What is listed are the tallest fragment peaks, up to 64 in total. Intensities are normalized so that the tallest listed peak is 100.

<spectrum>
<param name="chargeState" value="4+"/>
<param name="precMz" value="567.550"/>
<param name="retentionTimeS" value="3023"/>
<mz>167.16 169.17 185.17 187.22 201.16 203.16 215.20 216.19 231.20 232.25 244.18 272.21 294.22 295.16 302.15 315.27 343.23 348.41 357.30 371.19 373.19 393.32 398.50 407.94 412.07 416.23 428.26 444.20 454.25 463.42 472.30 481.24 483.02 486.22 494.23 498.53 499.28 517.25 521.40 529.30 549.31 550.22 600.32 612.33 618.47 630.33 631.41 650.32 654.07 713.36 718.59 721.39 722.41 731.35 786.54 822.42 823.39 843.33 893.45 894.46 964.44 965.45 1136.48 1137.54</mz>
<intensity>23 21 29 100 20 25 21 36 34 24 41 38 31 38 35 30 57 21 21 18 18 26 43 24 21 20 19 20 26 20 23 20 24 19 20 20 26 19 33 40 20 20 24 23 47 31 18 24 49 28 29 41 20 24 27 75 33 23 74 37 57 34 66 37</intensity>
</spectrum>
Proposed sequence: TLKGETTTEAVD(+57.02)AATAEKVFK, 90%
Intensity explained: 55%
Bond coverage: 17 of 20
Source protein: Immunoglobulin G-binding protein G (spg, P06654)
Neutral mass: 2266.171 Da
Order taken from the database: T1-L2, G4-E5, F20-K21
Ions assigned: 187.22: a2+ | 215.20: b2+ | 294.22: y2+ | 315.27: a3+ | 343.23: b3+ | 393.32: y3+ | 481.24: b9++ | 517.25: b10++ | 521.40: y4+ | 529.30: b5+ | 612.33: b6-H2O+ | 618.47: y11++ | 630.33: b6+ | 650.32: y5+ | 654.07: y12++ | 713.36: b7-H2O+ | 718.59: y13++ | 721.39: y6+ | 722.41: y6+ isotope | 731.35: b7+ | 822.42: y7+ | 823.39: y7+ isotope | 893.45: y8+ | 894.46: y8+ isotope | 964.44: y9+ | 965.45: y9+ isotope | 1136.48: y10+ | 1137.54: y10+ isotope

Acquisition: The specimen is from Plasmodium berghei ANKA. Co-immunoprecipitation from purified gametocytes, on-bead trypsin digestion; nanoLC (Easy nLC1200) ESI-MS/MS on Orbitrap Fusion Lumos, data-dependent acquisition, MS1 at 120000 resolution, 3 s cycle. Sample details: strain: ANKA; material: purified gametocytes; extract: co-immunoprecipitation, on-bead trypsin digest. Proteins were digested with trypsin. Analysis was carried out on Orbitrap Fusion Lumos. The fragment scans are low resolution (about ±0.5 m/z).